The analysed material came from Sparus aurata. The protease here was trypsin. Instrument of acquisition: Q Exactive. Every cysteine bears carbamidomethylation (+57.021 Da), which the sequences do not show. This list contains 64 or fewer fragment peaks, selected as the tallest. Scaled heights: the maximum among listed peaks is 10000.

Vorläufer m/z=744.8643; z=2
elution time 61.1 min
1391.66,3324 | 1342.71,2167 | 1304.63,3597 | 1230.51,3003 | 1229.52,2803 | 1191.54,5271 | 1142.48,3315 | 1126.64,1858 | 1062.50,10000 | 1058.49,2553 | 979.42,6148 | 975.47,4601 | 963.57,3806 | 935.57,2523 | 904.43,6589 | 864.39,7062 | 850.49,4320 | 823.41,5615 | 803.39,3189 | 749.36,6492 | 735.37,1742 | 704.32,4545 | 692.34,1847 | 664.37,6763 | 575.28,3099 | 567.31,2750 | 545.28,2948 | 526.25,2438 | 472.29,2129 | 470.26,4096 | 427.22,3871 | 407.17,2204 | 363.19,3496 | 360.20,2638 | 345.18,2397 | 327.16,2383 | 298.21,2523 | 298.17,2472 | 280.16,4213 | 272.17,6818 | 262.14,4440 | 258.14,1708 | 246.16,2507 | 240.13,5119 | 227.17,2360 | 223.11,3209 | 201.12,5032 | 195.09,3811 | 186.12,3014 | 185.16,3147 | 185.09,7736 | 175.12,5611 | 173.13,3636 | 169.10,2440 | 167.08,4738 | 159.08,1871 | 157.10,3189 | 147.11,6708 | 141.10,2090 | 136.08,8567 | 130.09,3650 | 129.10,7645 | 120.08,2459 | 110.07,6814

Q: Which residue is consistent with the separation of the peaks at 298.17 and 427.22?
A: The interval measures 129.05 and matches glutamate (E), residue mass 129.04.

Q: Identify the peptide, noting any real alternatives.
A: PSLESATVEAEEAR (confidence 99%)

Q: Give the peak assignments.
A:
- y1, 175.12
- y2, 246.16
- y5, 575.28
- y6, 704.32
- y7, 803.39
- y8, 904.43
- y9, 975.47
- y10, 1062.50
- y11, 1191.54
- y12, 1304.63
- y13, 1391.66
- b2, 185.09
- b3, 298.17
- b4, 427.22
- b2-18, 167.08
- b3-18, 280.16
- a2, 157.10

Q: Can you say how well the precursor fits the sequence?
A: +2.5 ppm, based on a calculated m/z of 744.8625.

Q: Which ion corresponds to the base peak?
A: The peak at m/z 1062.50 is assigned to y10, which represents the last 10 residues (SATVEAEEAR), charge 1+.

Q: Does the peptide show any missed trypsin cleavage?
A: No.

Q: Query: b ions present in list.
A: b2, b3 and b4.